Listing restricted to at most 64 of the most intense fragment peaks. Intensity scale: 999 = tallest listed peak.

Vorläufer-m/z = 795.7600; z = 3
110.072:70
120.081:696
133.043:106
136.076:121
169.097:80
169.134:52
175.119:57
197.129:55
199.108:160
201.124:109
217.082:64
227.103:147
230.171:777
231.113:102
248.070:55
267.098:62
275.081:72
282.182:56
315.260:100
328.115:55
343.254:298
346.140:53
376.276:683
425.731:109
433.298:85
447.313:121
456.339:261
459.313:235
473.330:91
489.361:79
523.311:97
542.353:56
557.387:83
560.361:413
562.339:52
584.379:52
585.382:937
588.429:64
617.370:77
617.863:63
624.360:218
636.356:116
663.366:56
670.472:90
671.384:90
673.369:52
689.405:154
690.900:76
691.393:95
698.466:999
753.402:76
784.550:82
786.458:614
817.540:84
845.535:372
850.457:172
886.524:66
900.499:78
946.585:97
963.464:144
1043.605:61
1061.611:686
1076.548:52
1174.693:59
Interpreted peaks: {"y1 +K[TMT6plex]": 376.276, "y2 +M[Oxidation]": 523.311, "y3 +T": 624.360, "y4 +E": 753.402, "y5 +P": 850.457, "y5^2": 425.731, "b1 +[TMT6plex]-L": 343.254, "b2 +L": 456.339, "b3 +E": 585.382, "b4 +L": 698.466, "b5 +F": 845.535, "b6 +T": 946.585, "b7 +D": 1061.611, "b8 +L": 1174.693, "y2-CH4SO": 459.313, "y3-CH4SO": 560.361, "y4-CH4SO": 689.405, "y5-CH4SO": 786.458, "y6-CH4SO": 900.499, "b7-H2O": 1043.605, "a1": 315.260, "a3": 557.387, "a4": 670.472, "a5": 817.540, "int. PE-CO": 199.108, "int. LS": 201.124, "int. TD": 217.082, "int. PE": 227.103, "int. SC[Carbamidomethyl]": 248.070, "int. C[Carbamidomethyl]N": 275.081, "imm. F": 120.081, "imm. C(cam)": 133.043, "tag ion": 230.171}
Interpretation: [TMT6plex]-LLELFTDLSC[Carbamidomethyl]NPETM[Oxidation]K[TMT6plex]
Confidence: 99%
Chemical formula: C99[13C]8H175N21[15N]2O33S2
Monoisotopic mass: 2384.2373 Da
Bonds covered: 13 of 15
Protein match: BRO1 domain-containing protein BROX (Brox, Q8K2Q7)
Position in protein: 43-58
Species: Mus musculus
Neutral mass: 2384.258 Da

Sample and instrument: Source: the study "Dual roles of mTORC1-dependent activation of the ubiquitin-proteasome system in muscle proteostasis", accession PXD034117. Sample source (organism): Mus musculus. The sample: material: skeletal muscle. Protease: trypsin. The mass spectrometer was Q Exactive HF.